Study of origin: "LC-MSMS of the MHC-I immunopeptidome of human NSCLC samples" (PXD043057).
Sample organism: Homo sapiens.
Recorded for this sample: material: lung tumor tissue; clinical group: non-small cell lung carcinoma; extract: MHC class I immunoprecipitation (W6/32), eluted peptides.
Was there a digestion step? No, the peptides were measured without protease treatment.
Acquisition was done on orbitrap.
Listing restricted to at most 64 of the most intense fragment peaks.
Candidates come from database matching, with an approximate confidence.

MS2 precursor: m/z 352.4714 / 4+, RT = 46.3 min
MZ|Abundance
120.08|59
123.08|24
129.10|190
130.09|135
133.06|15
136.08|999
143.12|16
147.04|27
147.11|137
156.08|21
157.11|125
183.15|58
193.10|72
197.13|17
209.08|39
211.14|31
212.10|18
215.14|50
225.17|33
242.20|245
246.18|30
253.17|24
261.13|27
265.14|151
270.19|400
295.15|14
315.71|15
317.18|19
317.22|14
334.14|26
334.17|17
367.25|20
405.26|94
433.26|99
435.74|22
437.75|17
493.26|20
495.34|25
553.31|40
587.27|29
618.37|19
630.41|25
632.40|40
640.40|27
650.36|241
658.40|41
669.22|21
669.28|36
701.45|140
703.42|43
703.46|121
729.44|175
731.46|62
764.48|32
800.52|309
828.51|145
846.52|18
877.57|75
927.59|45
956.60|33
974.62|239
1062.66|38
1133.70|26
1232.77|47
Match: RLYPLRKYAVK
Certainty: high, 99%
PTMs: none; Chemical formula: C67H111N19O14; Mass error: +0.5 ppm; Bond coverage: 8 of 10; Source protein: Large ribosomal subunit protein uL29 (RPL35, P42766); Protein positions: 112-122; Species: Homo sapiens; Measured neutral mass: 1405.856 Da
Fragment assignments: y1 at 147.11; y2 at 246.18; y3 at 317.22; y6 at 764.48; y7 at 877.57; y8 at 974.62; b2 at 270.19; b3 at 433.26; b7 at 927.59; y1-H2O at 129.10; y1-NH3 at 130.09; b2-NH3 at 253.17; a2 at 242.20; a3 at 405.26; int PL-CO at 183.15; int PL at 211.14; int PLR at 367.25; int PLRK at 495.34; int PLRKY at 658.40; int PLRKYA at 729.44; imm(Y) at 136.08